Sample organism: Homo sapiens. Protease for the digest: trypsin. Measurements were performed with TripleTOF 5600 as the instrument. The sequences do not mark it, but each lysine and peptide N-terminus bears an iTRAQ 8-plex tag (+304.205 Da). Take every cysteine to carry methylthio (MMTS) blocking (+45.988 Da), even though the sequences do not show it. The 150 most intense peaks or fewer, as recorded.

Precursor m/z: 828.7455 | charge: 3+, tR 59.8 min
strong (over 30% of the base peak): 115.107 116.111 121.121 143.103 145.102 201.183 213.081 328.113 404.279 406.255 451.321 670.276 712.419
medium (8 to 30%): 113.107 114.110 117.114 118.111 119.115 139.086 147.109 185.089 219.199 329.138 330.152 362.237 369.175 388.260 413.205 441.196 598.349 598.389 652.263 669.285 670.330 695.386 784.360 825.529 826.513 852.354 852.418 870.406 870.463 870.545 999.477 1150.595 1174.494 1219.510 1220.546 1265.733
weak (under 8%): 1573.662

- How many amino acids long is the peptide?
  16 residues.

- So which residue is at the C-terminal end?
  Lysine (K)

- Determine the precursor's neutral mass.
  Subtract 1.00728 from the m/z and multiply the result by 3: 2483.215 Da.

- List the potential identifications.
  TCDISFSDPDDLLNFK - 99%

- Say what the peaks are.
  [(113.11, "reporter"), (114.11, "reporter"), (115.11, "reporter"), (116.11, "reporter"), (117.11, "reporter"), (118.11, "reporter"), (119.12, "reporter"), (121.12, "reporter"), (328.11, "int DPD"), (406.26, "b1"), (441.20, "int PDDL"), (451.32, "y1"), (598.39, "y2"), (652.26, "b3-H2O"), (670.28, "b3"), (695.39, "y3-NH3"), (712.42, "y3"), (825.53, "y4"), (870.41, "b5"), (999.48, "b6-H2O"), (1219.51, "b8")]

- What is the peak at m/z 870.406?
  m/z 870.406, ion b5, the first 5 residues (TCDIS), charge 1+.

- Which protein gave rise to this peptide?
  NEDD8-conjugating enzyme Ubc12 (UBE2M, P61081), residues 46 to 61.